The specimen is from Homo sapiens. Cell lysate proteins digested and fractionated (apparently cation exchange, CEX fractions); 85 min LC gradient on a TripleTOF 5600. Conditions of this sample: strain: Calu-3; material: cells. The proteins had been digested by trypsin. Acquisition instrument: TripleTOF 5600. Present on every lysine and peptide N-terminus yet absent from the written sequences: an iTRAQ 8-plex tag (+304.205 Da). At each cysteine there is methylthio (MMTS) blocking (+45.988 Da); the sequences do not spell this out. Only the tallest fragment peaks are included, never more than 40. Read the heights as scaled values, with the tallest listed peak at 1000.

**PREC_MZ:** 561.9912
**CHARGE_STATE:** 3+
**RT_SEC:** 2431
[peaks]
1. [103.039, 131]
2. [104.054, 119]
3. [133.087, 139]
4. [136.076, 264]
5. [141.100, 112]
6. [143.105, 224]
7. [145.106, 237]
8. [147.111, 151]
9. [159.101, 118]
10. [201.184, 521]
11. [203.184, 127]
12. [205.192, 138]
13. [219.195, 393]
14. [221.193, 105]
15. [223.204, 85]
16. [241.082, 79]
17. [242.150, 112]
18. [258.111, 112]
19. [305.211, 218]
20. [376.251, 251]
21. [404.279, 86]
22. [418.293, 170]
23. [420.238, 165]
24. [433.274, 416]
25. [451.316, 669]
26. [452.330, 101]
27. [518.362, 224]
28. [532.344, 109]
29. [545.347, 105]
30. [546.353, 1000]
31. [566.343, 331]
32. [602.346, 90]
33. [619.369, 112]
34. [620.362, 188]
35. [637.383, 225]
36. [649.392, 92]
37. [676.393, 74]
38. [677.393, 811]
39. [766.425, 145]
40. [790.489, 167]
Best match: AGLMLQEADK - 99%
Modified residues: only the fixed ones | Theoretical neutral mass: 1682.9487 Da | Precursor error: +1.8 ppm | Matched intensity: 56% | Measured neutral mass: 1682.952 Da | Order not fixed by the main ion series: none
Peaks accounted for: 546.353 b3; 677.393 b4; 451.316 y1; 433.274 b2; 566.343 y2; 376.251 b1; 637.383 y3; 518.362 a3; 305.211 tag ion; 620.362 y3-17; 790.489 b5; 766.425 y4; 104.054 immonium M; 242.150 internal-LQ; 619.369 y3-18